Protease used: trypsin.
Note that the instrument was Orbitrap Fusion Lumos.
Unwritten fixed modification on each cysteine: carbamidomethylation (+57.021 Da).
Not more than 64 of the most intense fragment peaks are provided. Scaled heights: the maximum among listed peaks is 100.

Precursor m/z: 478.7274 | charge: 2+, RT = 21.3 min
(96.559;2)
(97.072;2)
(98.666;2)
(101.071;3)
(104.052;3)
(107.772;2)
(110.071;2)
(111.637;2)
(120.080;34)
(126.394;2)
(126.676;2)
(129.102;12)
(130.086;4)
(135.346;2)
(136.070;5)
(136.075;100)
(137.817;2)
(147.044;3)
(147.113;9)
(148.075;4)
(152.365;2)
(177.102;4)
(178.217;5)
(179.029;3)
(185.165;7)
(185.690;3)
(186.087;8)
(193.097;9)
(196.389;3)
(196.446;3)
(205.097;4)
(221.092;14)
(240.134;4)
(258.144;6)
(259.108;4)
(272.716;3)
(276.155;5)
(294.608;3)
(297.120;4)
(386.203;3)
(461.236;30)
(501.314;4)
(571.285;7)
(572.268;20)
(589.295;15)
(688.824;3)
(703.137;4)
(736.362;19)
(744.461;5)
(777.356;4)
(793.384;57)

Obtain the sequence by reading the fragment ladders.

The precursor has m/z 478.7274 and charge 2+, which gives a neutral mass of 955.440 Da.

y series, read from the C-terminus, beginning at water plus a proton (19.018):
y1 147.113: +128.095 = K
y2 276.155: +129.042 = E
y4 461.236: +185.081 = a gap that may be A + N, or G + Q (this step gives no order)
y5 589.295: +128.059 = Q
y6 736.362: +147.067 = F
y7 793.384: +57.022 = G
Taking the last y ion from MH+ leaves 163.06 = Y

These singly charged ions give only part of the sequence: YGFQ[185.081 Da]EK.

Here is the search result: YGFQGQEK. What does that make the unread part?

GQ accounts for the 185.081 gap (calc. 185.080).
The peptide's calculated mass is 955.440 Da.

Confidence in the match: 99%
Peak annotations:
101.071 → immonium Q
120.080 → immonium F
129.102 → y1-H2O
130.086 → y1-NH3
136.075 → immonium Y
147.113 → y1
177.102 → int(GF-CO)
186.087 → int(QG)
193.097 → a2
205.097 → int(GF)
221.092 → b2
258.144 → y2-H2O
276.155 → y2
386.203 → y3-H2O
461.236 → y4
571.285 → y5-H2O
572.268 → y5-NH3
589.295 → y5
736.362 → y6
793.384 → y7